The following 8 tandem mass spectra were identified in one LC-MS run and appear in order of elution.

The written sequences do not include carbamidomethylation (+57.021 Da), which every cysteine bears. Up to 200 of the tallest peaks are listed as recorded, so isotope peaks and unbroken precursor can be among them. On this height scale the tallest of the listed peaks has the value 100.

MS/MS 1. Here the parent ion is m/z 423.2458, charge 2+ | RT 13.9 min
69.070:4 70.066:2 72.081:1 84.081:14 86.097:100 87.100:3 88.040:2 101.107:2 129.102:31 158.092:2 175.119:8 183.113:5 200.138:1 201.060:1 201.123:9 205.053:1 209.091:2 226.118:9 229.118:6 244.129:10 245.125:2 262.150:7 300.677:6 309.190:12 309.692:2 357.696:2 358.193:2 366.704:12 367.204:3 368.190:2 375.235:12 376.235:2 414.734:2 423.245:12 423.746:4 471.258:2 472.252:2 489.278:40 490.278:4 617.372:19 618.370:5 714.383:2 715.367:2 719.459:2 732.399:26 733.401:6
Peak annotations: 175.119 -> y1, 262.150 -> y2, 375.235 -> y3, 489.278 -> y4, 617.372 -> y5, 309.190 -> y5++, 732.399 -> y6, 366.704 -> y6++, 229.118 -> b2, 471.258 -> b4, 158.092 -> y1-NH3, 245.125 -> y2-NH3, 472.252 -> y4-NH3, 300.677 -> y5-NH3++, 714.383 -> y6-H2O, 715.367 -> y6-NH3, 357.696 -> y6-H2O++, 358.193 -> y6-NH3++, 201.123 -> a2, 414.734 -> precursor-NH3++, 423.245 -> precursor++, 244.129 -> int DK, 84.081 -> K-NH3 immonium, 86.097 -> L/I immonium, 88.040 -> D immonium, 101.107 -> K immonium, 87.100 -> L/I immonium M+1, 309.692 -> y5++ M+1, 367.204 -> y6++ M+1, 376.235 -> y3 M+1, 423.746 -> precursor++ M+1, 490.278 -> y4 M+1, 618.370 -> y5 M+1, 733.401 -> y6 M+1
Suggested sequence: IDKNLSR
Match probability: 0.99
Precursor error: +0.5 ppm; Share of listed intensity explained: 85%; Backbone bonds with an ion: 6 of 6; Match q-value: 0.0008

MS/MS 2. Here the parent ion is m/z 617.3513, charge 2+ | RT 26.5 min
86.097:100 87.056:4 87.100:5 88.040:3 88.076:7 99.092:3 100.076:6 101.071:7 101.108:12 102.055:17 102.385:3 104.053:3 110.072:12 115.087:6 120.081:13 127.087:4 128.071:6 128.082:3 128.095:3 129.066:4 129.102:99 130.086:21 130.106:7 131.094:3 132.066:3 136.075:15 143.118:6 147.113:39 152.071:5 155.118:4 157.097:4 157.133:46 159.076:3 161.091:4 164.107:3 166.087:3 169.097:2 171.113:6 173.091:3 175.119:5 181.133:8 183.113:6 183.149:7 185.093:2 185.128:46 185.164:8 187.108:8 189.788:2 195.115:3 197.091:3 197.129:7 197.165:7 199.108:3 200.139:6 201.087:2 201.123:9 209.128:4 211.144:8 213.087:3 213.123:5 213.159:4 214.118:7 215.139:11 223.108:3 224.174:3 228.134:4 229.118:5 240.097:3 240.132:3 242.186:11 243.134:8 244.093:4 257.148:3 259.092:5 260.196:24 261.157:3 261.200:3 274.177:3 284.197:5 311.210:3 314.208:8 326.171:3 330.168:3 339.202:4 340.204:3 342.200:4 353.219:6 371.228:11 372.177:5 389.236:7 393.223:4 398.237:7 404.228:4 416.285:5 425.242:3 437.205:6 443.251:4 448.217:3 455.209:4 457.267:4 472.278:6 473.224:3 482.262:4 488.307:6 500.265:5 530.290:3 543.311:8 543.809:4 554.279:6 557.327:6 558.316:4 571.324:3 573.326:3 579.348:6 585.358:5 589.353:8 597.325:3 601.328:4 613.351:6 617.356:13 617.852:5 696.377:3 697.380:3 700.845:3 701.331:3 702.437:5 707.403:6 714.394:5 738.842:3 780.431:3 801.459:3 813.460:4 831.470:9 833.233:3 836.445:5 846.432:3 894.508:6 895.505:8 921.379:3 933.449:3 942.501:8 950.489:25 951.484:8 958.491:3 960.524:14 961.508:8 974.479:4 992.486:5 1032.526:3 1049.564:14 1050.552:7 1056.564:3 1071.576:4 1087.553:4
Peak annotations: 147.113 -> y1, 260.196 -> y2, 416.285 -> y4, 579.348 -> y5, 707.403 -> y6, 836.445 -> y7, 950.489 -> y8, 1049.564 -> y9, 185.128 -> b2, 284.197 -> b3, 398.237 -> b4, 974.479 -> b9, 129.102 -> y1-H2O, 130.086 -> y1-NH3, 242.186 -> y2-H2O, 933.449 -> y8-NH3, 1032.526 -> y9-NH3, 157.133 -> a2, 448.217 -> int QYGV, 86.097 -> L/I immonium, 87.056 -> N immonium, 101.071 -> Q immonium, 101.108 -> K immonium, 102.055 -> E immonium, 136.075 -> Y immonium, 87.100 -> L/I immonium M+1, 130.106 -> y1-H2O M+1, 261.200 -> y2 M+1, 951.484 -> y8 M+1
Suggested sequence: ALVNEQYGVIK
Match probability: 0.90
Precursor error: +9.4 ppm; Share of listed intensity explained: 47%; Backbone bonds with an ion: 8 of 10; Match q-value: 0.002

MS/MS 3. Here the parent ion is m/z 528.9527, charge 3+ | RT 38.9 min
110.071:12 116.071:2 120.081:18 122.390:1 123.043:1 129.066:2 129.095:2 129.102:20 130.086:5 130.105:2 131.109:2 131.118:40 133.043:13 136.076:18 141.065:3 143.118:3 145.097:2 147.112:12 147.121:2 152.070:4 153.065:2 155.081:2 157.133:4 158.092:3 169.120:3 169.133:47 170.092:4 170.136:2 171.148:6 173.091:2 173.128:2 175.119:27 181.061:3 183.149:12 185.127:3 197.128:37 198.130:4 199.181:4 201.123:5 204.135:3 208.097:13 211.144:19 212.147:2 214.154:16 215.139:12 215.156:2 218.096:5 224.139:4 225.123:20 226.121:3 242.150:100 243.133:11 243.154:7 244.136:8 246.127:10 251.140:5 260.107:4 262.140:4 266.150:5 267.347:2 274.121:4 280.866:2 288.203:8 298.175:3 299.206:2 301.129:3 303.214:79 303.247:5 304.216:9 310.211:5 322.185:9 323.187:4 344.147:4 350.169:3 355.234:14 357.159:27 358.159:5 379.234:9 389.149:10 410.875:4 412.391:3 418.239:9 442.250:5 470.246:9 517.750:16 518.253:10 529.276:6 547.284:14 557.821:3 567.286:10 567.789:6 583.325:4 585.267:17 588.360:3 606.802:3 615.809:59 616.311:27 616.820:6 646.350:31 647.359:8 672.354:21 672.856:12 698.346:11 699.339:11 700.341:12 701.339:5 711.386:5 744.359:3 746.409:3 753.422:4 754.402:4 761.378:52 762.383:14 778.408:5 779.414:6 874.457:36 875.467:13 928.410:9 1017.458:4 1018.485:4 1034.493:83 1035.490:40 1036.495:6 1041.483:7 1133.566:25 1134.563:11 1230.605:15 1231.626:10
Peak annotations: 175.119 -> y1, 303.214 -> y2, 418.239 -> y3, 547.284 -> y4, 646.350 -> y5, 761.378 -> y6, 874.457 -> y7, 1034.493 -> y8, 517.750 -> y8++, 1133.566 -> y9, 567.286 -> y9++, 1230.605 -> y10, 615.809 -> y10++, 410.875 -> y10+++, 672.354 -> y11++, 242.150 -> b2, 355.234 -> b3, 711.386 -> b6, 158.092 -> y1-NH3, 529.276 -> y4-H2O, 744.359 -> y6-NH3, 1017.458 -> y8-NH3, 606.802 -> y10-H2O++, 224.139 -> b2-H2O, 225.123 -> b2-NH3, 214.154 -> a2, 169.133 -> int PV-CO, 183.149 -> int LP-CO, 197.128 -> int PV, 211.144 -> int LP, 246.127 -> int CI-CO, 260.107 -> int VC, 274.121 -> int CI, 310.211 -> int LPV, 344.147 -> int DVE, 357.159 -> int PVC, 389.149 -> int CID, 470.246 -> int LPVC, 585.267 -> int PVCID, 133.043 -> C(cam) immonium, 170.136 -> int PV-CO M+1, 198.130 -> int PV M+1, 212.147 -> int LP M+1, 215.156 -> a2 M+1, 243.154 -> b2 M+1, 304.216 -> y2 M+1, 358.159 -> int PVC M+1, 518.253 -> y8++ M+1, 567.789 -> y9++ M+1, 616.311 -> y10++ M+1, 647.359 -> y5 M+1, 672.856 -> y11++ M+1, 762.383 -> y6 M+1, 875.467 -> y7 M+1, 1035.490 -> y8 M+1, 1036.495 -> y8 M+2, 1134.563 -> y9 M+1
Suggested sequence: LQLPVCIDVEDKR
Match probability: 0.99
Precursor error: +1.4 ppm; Share of listed intensity explained: 71%; Backbone bonds with an ion: 11 of 12; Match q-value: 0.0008

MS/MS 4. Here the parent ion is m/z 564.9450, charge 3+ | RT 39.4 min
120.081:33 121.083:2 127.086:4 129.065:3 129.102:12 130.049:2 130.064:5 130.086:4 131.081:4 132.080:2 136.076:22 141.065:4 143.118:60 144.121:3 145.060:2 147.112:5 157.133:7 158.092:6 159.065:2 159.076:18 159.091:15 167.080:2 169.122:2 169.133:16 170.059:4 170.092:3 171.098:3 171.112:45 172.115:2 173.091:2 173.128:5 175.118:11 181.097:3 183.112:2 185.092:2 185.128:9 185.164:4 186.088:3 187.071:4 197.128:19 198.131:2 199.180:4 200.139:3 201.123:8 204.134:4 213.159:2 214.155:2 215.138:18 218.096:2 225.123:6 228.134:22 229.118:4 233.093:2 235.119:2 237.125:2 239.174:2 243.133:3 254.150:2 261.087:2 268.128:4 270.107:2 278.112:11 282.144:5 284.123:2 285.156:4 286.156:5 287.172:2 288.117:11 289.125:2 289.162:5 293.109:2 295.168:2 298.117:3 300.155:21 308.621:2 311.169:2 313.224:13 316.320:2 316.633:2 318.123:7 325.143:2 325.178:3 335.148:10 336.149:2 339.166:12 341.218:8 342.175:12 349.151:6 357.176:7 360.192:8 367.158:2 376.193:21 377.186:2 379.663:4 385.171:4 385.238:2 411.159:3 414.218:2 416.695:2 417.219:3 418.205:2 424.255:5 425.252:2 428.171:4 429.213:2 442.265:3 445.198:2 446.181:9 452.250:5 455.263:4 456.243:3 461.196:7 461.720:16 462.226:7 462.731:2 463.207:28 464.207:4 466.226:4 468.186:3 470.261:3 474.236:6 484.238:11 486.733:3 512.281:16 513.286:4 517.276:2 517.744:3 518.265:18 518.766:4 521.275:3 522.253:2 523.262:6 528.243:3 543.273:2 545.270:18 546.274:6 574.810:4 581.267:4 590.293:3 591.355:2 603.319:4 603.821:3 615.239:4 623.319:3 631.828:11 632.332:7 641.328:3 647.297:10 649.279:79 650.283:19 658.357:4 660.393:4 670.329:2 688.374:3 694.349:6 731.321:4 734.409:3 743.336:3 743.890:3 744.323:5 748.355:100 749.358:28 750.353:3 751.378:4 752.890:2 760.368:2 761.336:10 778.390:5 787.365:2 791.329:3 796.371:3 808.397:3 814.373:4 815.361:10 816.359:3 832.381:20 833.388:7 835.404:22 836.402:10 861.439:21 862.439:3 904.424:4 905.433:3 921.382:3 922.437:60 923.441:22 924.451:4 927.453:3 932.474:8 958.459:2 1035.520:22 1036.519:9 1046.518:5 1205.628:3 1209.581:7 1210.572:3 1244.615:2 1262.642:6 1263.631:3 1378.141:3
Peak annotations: 175.118 -> y1, 335.148 -> y2, 463.207 -> y3, 649.279 -> y4, 325.143 -> y4++, 748.355 -> y5, 861.439 -> y6, 932.474 -> y7, 1046.518 -> y8, 1209.581 -> y9, 159.076 -> b2, 288.117 -> b3, 385.171 -> b4, 484.238 -> b5, 647.297 -> b6, 761.336 -> b7, 832.381 -> b8, 158.092 -> y1-NH3, 318.123 -> y2-NH3, 445.198 -> y3-H2O, 446.181 -> y3-NH3, 316.633 -> y4-NH3++, 731.321 -> y5-NH3, 141.065 -> b2-H2O, 270.107 -> b3-H2O, 367.158 -> b4-H2O, 466.226 -> b5-H2O, 743.336 -> b7-H2O, 744.323 -> b7-NH3, 814.373 -> b8-H2O, 815.361 -> b8-NH3, 927.453 -> b9-H2O, 131.081 -> a2, 357.176 -> a4, 456.243 -> a5, 284.123 -> int GEP, 349.151 -> int YNA, 360.192 -> int PVY, 474.236 -> int PVYN, 545.270 -> int PVYNA, 658.357 -> int PVYNAI, 136.076 -> Y immonium, 159.091 -> W immonium, 336.149 -> y2 M+1, 464.207 -> y3 M+1, 546.274 -> int PVYNA M+1, 650.283 -> y4 M+1, 749.358 -> y5 M+1, 816.359 -> b8-NH3 M+1, 833.388 -> b8 M+1, 862.439 -> y6 M+1
Suggested sequence: TGEPVYNAIVWQCR
Match probability: 0.99
Precursor error: +2.5 ppm; Share of listed intensity explained: 39%; Backbone bonds with an ion: 12 of 13; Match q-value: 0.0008

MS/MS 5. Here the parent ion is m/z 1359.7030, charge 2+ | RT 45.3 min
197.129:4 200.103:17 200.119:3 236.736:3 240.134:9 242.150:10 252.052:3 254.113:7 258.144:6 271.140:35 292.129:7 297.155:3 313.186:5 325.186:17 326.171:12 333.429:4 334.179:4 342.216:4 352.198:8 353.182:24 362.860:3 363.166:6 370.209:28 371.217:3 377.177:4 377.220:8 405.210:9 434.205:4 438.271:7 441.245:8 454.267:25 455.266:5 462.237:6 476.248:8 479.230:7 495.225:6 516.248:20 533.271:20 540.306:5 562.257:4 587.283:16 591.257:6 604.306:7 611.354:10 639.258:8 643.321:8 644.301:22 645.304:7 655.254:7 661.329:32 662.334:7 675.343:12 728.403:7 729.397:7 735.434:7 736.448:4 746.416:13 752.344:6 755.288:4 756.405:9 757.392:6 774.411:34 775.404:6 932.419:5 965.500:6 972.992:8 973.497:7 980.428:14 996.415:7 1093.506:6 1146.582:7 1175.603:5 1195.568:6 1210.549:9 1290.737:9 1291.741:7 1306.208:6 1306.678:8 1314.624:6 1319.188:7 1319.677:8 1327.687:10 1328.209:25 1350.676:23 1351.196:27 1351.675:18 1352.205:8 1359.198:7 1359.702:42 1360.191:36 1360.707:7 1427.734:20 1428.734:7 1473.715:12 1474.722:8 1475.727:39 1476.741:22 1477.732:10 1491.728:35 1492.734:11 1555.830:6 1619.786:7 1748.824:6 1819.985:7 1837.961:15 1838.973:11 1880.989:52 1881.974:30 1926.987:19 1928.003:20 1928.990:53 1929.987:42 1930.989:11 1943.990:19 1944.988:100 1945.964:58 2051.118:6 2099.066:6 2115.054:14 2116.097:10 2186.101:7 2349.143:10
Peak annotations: 495.225 -> y5, 655.254 -> y6, 996.415 -> y9, 1210.549 -> y11, 1491.728 -> y14, 1944.988 -> y18, 972.992 -> y18++, 2186.101 -> y21, 200.103 -> b2, 271.140 -> b3, 370.209 -> b4, 533.271 -> b5, 604.306 -> b6, 661.329 -> b7, 774.411 -> b8, 591.257 -> y6-CH4SO, 932.419 -> y9-CH4SO, 1427.734 -> y14-CH4SO, 1473.715 -> y14-H2O, 1555.830 -> y15-CH4SO, 1880.989 -> y18-CH4SO, 1926.987 -> y18-H2O, 254.113 -> b3-NH3, 352.198 -> b4-H2O, 353.182 -> b4-NH3, 516.248 -> b5-NH3, 587.283 -> b6-NH3, 643.321 -> b7-H2O, 644.301 -> b7-NH3, 756.405 -> b8-H2O, 757.392 -> b8-NH3, 746.416 -> b15-NH3++, 1819.985 -> b18-NH3, 1175.603 -> b23-H2O++, 1350.676 -> precursor-H2O++, 1351.196 -> precursor-NH3++, 1359.702 -> precursor++, 197.129 -> int PV, 240.134 -> int EK-H2O, 242.150 -> int AAV, 258.144 -> int EK, 292.129 -> int YAG, 326.171 -> int PVE, 405.210 -> int AAVY, 454.267 -> int PVEK, 455.266 -> int PVEK M+1, 645.304 -> b7-NH3 M+1, 662.334 -> b7 M+1, 973.497 -> y18++ M+1, 1428.734 -> y14-CH4SO M+1, 1474.722 -> y14-H2O M+1, 1492.734 -> y14 M+1, 1928.003 -> y18-H2O M+1
Suggested sequence: QAAVYAGIPVEKPALTLNNLCGSGM[Oxidation]K
Match probability: 0.90
Precursor error: +1.2 ppm; Share of listed intensity explained: 53%; Backbone bonds with an ion: 12 of 25; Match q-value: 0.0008

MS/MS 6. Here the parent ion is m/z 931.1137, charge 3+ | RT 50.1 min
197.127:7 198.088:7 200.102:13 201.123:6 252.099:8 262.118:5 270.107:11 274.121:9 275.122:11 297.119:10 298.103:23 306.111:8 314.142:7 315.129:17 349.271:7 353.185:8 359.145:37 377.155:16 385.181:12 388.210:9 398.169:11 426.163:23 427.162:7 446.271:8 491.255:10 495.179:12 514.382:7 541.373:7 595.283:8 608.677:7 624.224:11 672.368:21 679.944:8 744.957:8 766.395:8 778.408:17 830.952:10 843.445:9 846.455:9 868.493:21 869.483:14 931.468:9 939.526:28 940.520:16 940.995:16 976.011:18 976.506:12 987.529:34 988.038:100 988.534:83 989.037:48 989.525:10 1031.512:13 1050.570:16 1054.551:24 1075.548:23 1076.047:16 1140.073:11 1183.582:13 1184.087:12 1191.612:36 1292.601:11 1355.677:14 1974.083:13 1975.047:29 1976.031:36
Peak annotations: 446.271 -> y4, 672.368 -> y6, 868.493 -> y8, 939.526 -> y9, 1054.551 -> y10, 1191.612 -> y11, 976.011 -> y18++, 1075.548 -> y20++, 1140.073 -> y21++, 1183.582 -> y22++, 298.103 -> b3, 426.163 -> b4, 1031.512 -> y19-NH3++, 495.179 -> b5-H2O, 624.224 -> b6-H2O, 270.107 -> a3, 398.169 -> a4, 315.129 -> int DAQ, 385.181 -> int AQAN, 427.162 -> b4 M+1, 976.506 -> y18++ M+1, 1076.047 -> y20++ M+1, 1184.087 -> y22++ M+1
Suggested sequence: [Gln->pyro-Glu]-QDAQSEAQANLNALYHDAPVPEVTAR
Match probability: 0.90
Precursor error: -0.6 ppm; Share of listed intensity explained: 35%; Backbone bonds with an ion: 11 of 25; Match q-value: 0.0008

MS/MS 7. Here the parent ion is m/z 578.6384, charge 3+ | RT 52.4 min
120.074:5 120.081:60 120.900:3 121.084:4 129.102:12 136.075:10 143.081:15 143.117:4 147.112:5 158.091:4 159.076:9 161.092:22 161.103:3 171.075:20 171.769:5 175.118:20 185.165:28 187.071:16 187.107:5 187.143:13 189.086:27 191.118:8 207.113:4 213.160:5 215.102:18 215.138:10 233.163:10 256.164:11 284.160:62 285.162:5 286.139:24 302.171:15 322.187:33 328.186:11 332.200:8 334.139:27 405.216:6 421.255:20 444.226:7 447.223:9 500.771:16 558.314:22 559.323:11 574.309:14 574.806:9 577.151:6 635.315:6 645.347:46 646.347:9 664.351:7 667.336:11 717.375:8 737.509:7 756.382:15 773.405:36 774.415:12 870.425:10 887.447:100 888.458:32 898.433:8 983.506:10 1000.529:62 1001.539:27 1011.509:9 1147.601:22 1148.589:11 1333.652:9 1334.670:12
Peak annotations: 175.118 -> y1, 322.187 -> y2, 421.255 -> y3, 558.314 -> y4, 645.347 -> y5, 773.405 -> y6, 887.447 -> y7, 444.226 -> y7++, 1000.529 -> y8, 500.771 -> y8++, 1147.601 -> y9, 574.309 -> y9++, 667.336 -> y11++, 189.086 -> b2, 302.171 -> b3, 158.091 -> y1-NH3, 756.382 -> y6-NH3, 870.425 -> y7-NH3, 983.506 -> y8-NH3, 171.075 -> b2-H2O, 284.160 -> b3-H2O, 161.092 -> a2, 159.076 -> int DA-CO, 185.165 -> int LV-CO, 187.071 -> int DA, 187.107 -> int VD-CO, 187.143 -> int TL-CO, 213.160 -> int LV, 215.102 -> int VD, 215.138 -> int TL, 286.139 -> int VDA, 328.186 -> int LVD, 334.139 -> int DAF, 447.223 -> int DAFL, 120.081 -> F immonium, 121.084 -> F immonium M+1, 285.162 -> b3-H2O M+1, 574.806 -> y9++ M+1, 646.347 -> y5 M+1, 774.415 -> y6 M+1, 888.458 -> y7 M+1, 1001.539 -> y8 M+1
Suggested sequence: STLVDAFLNQSHVFR
Match probability: 0.99
Precursor error: +2.1 ppm; Share of listed intensity explained: 82%; Backbone bonds with an ion: 12 of 14; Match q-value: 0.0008

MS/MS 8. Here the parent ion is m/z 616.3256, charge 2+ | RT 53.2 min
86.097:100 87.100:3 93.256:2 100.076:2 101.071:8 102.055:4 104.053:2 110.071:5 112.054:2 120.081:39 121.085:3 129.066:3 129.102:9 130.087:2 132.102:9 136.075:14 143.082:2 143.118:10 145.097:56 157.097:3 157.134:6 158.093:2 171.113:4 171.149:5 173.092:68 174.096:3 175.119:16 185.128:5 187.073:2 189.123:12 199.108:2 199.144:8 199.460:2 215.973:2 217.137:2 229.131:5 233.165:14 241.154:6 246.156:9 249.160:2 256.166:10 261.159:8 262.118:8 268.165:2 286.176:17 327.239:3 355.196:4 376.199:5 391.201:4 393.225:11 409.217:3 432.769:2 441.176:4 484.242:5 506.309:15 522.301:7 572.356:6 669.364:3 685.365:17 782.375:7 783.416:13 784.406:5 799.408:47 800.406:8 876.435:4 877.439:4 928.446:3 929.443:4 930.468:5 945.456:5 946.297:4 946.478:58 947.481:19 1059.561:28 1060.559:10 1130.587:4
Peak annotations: 175.119 -> y1, 946.478 -> y7, 1059.561 -> y8, 1130.587 -> y9, 173.092 -> b2, 286.176 -> b3, 685.365 -> b6, 929.443 -> b8, 158.093 -> y1-NH3, 268.165 -> b3-H2O, 782.375 -> b7-H2O, 145.097 -> a2, 157.134 -> int AL-CO, 185.128 -> int AL, 86.097 -> L/I immonium, 102.055 -> E immonium, 87.100 -> L/I immonium M+1, 174.096 -> b2 M+1, 947.481 -> y7 M+1, 1060.559 -> y8 M+1
Suggested sequence: TALVWNDEKR
Match probability: 0.98
Precursor error: +0.8 ppm; Share of listed intensity explained: 52%; Backbone bonds with an ion: 6 of 9; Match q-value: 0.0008

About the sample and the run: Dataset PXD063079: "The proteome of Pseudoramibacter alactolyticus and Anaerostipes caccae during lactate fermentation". Species listed for the study: Anaerostipes caccae and Pseudoramibacter alactolyticus. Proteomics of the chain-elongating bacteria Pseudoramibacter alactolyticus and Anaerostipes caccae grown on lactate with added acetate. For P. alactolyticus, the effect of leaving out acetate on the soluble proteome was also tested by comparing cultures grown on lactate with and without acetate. enzyme=trypsin. MS/MS on Q Exactive, fragmentation by HCD.